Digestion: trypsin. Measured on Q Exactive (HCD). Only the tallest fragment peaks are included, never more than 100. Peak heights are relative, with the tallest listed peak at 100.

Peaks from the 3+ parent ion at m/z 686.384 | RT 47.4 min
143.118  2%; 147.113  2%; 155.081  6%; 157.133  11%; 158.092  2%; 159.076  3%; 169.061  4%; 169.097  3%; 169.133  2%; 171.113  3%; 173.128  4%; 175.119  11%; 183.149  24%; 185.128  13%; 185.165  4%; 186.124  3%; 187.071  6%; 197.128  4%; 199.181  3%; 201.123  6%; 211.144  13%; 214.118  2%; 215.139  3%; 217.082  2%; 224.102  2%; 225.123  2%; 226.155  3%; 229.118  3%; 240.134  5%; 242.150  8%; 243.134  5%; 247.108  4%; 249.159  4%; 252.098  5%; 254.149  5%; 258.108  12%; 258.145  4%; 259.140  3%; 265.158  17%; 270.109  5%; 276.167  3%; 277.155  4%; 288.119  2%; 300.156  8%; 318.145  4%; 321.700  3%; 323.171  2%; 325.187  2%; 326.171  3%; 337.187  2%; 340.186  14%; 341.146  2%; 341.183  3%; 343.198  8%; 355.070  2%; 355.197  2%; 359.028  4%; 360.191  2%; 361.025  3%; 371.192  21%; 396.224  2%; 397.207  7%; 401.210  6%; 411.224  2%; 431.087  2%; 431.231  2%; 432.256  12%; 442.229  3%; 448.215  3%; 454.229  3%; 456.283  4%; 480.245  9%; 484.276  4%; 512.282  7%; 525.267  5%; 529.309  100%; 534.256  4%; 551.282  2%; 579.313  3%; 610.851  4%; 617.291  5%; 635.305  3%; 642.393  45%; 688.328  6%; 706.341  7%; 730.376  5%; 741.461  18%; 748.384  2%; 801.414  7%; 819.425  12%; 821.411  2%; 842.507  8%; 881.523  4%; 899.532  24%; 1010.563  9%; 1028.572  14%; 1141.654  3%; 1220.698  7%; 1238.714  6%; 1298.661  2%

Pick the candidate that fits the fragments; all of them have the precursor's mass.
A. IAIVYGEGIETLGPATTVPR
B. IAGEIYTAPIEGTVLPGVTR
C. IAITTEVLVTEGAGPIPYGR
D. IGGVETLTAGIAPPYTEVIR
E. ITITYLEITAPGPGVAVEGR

B
Ion types: b and y; matched: 3 for A, 19 for B, 2 for C, 2 for D and 2 for E.

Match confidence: firm, 99%
Peak assignments:
mz,ion
155.081,internal PG
157.133,a(2)
158.092,y(1)-NH3
159.076,internal GT
169.061,internal GE-H2O
169.097,internal AP
173.128,internal TV-CO
175.119,y(1)
183.149,internal PI-CO
185.128,b(2)
187.071,internal GE
201.123,internal TV
211.144,internal PI
215.139,internal EI-CO
225.123,internal EI-H2O
240.134,internal GTV-H2O
242.150,b(3)
243.134,internal EI
249.159,internal IY-CO
254.149,internal PGV
258.108,internal AGE
258.145,internal GTV
259.140,y(2)-NH3
265.158,y(5)^2
270.109,internal EGT-H2O
276.167,y(2)
277.155,internal IY
288.119,internal EGT
300.156,internal GEI
321.700,y(6)^2
340.186,internal PIE
343.198,a(4)
355.197,internal PGVT
371.192,b(4)
397.207,internal PIEG
411.224,internal APIE
432.256,y(4)
456.283,a(5)
484.276,b(5)
512.282,y(5)-NH3
529.309,y(5)
610.851,y(12)-H2O^2
642.393,y(6)
730.376,b(7)-H2O
741.461,y(7)
748.384,b(7)
801.414,b(8)-H2O
819.425,b(8)
842.507,y(8)
881.523,y(9)-H2O
899.532,y(9)
1010.563,y(10)-H2O
1028.572,y(10)
1141.654,y(11)
1220.698,y(12)-H2O
1238.714,y(12)
1298.661,b(13)-H2O